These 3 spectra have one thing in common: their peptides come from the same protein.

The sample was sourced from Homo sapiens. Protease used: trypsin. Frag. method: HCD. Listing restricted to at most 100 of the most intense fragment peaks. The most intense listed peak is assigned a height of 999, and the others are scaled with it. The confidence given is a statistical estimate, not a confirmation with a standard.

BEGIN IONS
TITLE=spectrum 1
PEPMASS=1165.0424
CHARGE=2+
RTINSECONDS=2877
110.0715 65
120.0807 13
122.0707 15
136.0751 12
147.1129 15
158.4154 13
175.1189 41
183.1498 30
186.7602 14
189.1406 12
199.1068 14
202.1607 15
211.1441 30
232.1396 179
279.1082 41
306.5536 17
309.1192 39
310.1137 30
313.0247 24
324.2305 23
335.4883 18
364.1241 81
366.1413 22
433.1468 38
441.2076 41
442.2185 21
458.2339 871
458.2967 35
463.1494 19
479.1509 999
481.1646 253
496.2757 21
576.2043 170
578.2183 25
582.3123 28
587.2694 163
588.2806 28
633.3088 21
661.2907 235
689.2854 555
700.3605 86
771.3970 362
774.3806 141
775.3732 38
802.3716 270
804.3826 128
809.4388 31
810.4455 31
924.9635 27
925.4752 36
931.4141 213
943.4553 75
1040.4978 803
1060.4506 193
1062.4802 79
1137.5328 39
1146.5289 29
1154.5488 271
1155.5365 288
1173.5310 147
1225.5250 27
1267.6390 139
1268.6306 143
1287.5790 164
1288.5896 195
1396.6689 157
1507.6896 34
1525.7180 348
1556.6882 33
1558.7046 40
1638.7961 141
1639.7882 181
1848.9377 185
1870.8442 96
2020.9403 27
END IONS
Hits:
  [+42.0106]-EHGDPLIEELNPGDALEPEGR - 99%
Annotation:
mz,ion
110.0715,imm(H)
175.1189,y1
183.1498,int. PL-CO
211.1441,int. PL
232.1396,y2
309.1192,b2
310.1137,int. HGD
324.2305,int. PLI
366.1413,b3
441.2076,y4-NH3
458.2339,y4
463.1494,b4-H2O
481.1646,b4
578.2183,b5
582.3123,int. PLIEE
587.2694,y5
588.2806,b10++
700.3605,y6
771.3970,y7
804.3826,b7
924.9635,y17++
943.4553,y9
1040.4978,y10
1062.4802,b9
1137.5328,y11-NH3
1154.5488,y11
1267.6390,y12
1396.6689,y13
1507.6896,y14-H2O
1525.7180,y14
1558.7046,b14
1638.7961,y15
1639.7882,y15 isotope
1848.9377,y17

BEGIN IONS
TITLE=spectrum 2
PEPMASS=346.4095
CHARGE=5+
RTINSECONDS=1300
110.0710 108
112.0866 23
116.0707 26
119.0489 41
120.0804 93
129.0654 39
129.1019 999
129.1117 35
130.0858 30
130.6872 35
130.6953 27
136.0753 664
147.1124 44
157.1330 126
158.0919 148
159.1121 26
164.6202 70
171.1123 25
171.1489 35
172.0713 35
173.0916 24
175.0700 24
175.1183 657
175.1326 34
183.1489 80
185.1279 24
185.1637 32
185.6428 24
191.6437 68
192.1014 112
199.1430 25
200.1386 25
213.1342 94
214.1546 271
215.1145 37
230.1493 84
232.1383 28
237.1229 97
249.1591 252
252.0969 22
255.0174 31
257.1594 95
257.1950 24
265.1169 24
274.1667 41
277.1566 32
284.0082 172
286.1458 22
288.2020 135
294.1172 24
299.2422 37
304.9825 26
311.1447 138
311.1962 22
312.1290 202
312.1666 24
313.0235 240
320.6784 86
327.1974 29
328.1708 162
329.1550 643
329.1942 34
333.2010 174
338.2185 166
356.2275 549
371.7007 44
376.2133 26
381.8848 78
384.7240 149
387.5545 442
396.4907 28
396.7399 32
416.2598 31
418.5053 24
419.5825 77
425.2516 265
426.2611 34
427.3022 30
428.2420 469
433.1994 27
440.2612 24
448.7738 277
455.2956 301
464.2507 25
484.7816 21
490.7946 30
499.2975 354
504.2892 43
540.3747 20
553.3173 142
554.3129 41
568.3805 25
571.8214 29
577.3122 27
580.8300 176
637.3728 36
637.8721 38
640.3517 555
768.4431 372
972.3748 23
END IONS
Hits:
  GAKVVLYTKKSGAHLR - 99%
Annotation:
mz,ion
110.0710,imm(H)
112.0866,imm(R-NH3)
120.0804,b3-H2O++
129.0654,b2
129.1117,imm(R)
136.0753,imm(Y)
158.0919,y1-NH3
171.1489,int. VV-CO
175.1183,y1
199.1430,int. VV
200.1386,int. AK
213.1342,y3++
230.1493,int. TK
237.1229,int. YT-CO
257.1594,b3
257.1950,int. KK
265.1169,int. YT
288.2020,y2
312.1666,y6-NH3++
320.6784,y6++
333.2010,y9+++
338.2185,b4-H2O
356.2275,b4
376.2133,y7-NH3++
384.7240,y7++
387.5545,y10+++
425.2516,y11+++
427.3022,a5
440.2612,y8-NH3++
448.7738,y8++
455.2956,b5
499.2975,y9++
553.3173,y5
568.3805,b6
571.8214,y10-H2O++
580.8300,y10++
637.3728,y11++
637.8721,y11++ isotope
640.3517,y6
768.4431,y7

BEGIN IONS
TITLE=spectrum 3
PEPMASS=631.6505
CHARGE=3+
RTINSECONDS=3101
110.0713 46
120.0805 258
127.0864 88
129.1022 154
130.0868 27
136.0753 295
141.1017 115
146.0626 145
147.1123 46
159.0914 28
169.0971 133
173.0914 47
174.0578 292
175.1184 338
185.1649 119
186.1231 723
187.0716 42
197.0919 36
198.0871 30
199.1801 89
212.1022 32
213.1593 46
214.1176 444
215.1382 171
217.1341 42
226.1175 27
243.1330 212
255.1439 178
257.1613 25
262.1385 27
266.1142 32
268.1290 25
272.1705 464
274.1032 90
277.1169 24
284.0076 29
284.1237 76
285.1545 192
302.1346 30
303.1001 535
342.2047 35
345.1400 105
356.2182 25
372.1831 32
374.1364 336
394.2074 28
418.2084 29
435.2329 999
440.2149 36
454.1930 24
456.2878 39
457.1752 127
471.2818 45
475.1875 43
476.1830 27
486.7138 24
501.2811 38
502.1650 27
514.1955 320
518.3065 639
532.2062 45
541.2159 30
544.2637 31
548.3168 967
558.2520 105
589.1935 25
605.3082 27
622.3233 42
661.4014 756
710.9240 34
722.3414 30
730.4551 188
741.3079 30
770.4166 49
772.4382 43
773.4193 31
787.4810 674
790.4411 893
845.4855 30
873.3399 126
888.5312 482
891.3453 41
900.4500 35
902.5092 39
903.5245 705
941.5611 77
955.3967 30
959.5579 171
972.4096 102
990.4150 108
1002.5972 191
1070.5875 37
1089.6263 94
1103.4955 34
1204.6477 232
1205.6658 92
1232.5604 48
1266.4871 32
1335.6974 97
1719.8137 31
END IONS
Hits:
  NVASGEMN[+0.9840]SVLEILYPR - 99%
Annotation:
mz,ion
136.0753,imm(Y)
175.1184,y1
185.1649,int. VL-CO
186.1231,a2
187.0716,int. GE
197.0919,b2-NH3
213.1593,int. VL
214.1176,b2
215.1382,int. LE-CO
243.1330,int. LE
255.1439,y2-NH3
257.1613,a3
268.1290,b3-NH3
272.1705,y2
274.1032,int. SGE
284.1237,int. N[+0.9840]SV-H2O
285.1545,b3
302.1346,int. N[+0.9840]SV
345.1400,int. ASGE
356.2182,int. LEI
372.1831,b4
418.2084,y3-NH3
435.2329,y3
548.3168,y4
558.2520,b6
661.4014,y5
772.4382,y6-H2O
773.4193,y6-NH3
790.4411,y6
873.3399,b9-H2O
891.3453,b9
903.5245,y7
972.4096,b10-H2O
990.4150,b10
1002.5972,y8
1089.6263,y9
1103.4955,b11
1204.6477,y10
1335.6974,y11

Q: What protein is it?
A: Cartilage acidic protein 1 (CRTAC1, Q9NQ79).

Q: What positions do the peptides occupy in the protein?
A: EHGDPLIEELNPGDALEPEGR (383-403), GAKVVLYTKKSGAHLR (460-475), NVASGEMNSVLEILYPR (516-532).

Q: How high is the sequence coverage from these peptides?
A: 54 of 661 residues, which is 8%.